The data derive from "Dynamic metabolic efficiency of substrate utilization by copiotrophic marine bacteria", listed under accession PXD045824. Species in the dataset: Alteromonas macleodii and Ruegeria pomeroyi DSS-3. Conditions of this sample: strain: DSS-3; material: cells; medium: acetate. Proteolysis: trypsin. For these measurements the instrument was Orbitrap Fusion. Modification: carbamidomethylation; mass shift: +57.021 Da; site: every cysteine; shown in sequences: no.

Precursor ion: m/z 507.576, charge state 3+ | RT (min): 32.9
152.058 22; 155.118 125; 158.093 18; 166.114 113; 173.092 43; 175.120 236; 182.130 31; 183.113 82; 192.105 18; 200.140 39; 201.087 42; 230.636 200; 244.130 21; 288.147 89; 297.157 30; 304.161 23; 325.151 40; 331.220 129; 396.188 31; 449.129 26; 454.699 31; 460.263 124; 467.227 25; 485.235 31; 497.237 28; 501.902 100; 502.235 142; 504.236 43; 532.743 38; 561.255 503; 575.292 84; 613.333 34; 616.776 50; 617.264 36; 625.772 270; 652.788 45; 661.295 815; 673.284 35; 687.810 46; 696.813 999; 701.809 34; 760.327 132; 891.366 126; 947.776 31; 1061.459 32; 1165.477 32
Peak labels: 175.12 (y1) | 331.22 (y2) | 166.11 (y2(2+)) | 460.26 (y3) | 230.64 (y3(2+)) | 575.29 (y4) | 288.15 (y4(2+)) | 454.70 (y7(2+)) | 504.24 (y8(2+)) | 532.74 (y9(2+)) | 561.26 (y10(2+)) | 625.77 (y11(2+)) | 661.30 (y12(2+)) | 696.81 (y13(2+)) | 200.14 (b2) | 613.33 (b7) | 1061.46 (b11) | 158.09 (y1-17) | 673.28 (y5-17) | 760.33 (y6-17) | 891.37 (y7-17) | 616.78 (y11-18(2+)) | 617.26 (y11-17(2+)) | 652.79 (y12-17(2+)) | 687.81 (y13-18(2+)) | 182.13 (b2-18) | 183.11 (b2-17) | 497.24 (b6-17) | 501.90 (parent-17(3+)) | 173.09 (int(AE-28)) | 201.09 (int(AE)) | 502.24 (parent-17(3+) iso1)
First choice: KAAEGGVMSDDERR 99%
Calculated monoisotopic mass: 1519.7049 Da
Backbone bonds with an ion: 11 of 13
From protein: Cytoplasmic protein (SPO3566, Q5LMJ7)
Taxon: Ruegeria pomeroyi
Order taken from the database: M8-D10